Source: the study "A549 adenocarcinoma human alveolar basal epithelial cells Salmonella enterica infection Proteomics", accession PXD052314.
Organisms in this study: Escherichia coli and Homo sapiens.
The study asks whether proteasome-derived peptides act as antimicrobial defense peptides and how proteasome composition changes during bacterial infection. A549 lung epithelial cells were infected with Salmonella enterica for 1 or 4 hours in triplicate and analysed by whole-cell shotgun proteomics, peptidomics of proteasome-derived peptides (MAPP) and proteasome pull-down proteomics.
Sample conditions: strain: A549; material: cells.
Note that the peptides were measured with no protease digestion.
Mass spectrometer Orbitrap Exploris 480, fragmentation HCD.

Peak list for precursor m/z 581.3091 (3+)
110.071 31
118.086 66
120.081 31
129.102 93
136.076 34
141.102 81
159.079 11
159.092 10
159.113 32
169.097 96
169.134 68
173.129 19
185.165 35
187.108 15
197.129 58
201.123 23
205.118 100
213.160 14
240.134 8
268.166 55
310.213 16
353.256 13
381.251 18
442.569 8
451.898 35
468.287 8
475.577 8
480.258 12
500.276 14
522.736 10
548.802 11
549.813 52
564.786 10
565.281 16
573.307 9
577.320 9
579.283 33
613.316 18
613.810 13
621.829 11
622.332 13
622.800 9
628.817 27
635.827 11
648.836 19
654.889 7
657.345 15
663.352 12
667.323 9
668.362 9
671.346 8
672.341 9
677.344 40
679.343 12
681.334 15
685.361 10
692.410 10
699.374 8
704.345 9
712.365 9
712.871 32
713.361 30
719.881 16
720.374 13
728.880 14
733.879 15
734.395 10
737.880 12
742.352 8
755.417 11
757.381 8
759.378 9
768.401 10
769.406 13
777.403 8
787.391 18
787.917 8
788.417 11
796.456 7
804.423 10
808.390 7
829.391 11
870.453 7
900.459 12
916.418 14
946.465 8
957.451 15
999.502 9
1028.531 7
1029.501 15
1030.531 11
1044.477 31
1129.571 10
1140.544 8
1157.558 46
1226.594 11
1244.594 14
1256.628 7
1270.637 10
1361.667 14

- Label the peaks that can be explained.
  110.071 -> H immonium, 118.086 -> y1, 136.076 -> Y immonium, 141.102 -> a2, 169.097 -> b2, 187.108 -> y2-H2O, 205.118 -> y2, 268.166 -> b3, 310.213 -> PVI internal, 353.256 -> a4, 381.251 -> b4, 468.287 -> b5, 628.817 -> y11-H2O²⁺, 648.836 -> b12²⁺, 668.362 -> b7, 672.341 -> y12-H2O²⁺, 681.334 -> y12²⁺, 704.345 -> b13-NH3²⁺, 712.365 -> y6, 712.871 -> b13²⁺, 728.880 -> y13-H2O²⁺, 737.880 -> y13²⁺, 769.406 -> b14²⁺, 796.456 -> b8, 946.465 -> y8, 1256.628 -> y11-H2O, 1361.667 -> y12

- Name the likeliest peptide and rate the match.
  APVISAEKAYHEQLSV
Reliability: 99%
Other candidates: none found

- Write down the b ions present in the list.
  b2, b3, b4, b5, b7, b8, b12, b13 and b14.

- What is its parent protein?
  Tubulin alpha-1A chain (TUBA1A, Q71U36, Homo sapiens), residues 273 to 288 (not unique: other genes encoding it, 4).

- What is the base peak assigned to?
  The ion y2 gives the peak at m/z 205.118; it corresponds to the last 2 residues (SV), charge 1+.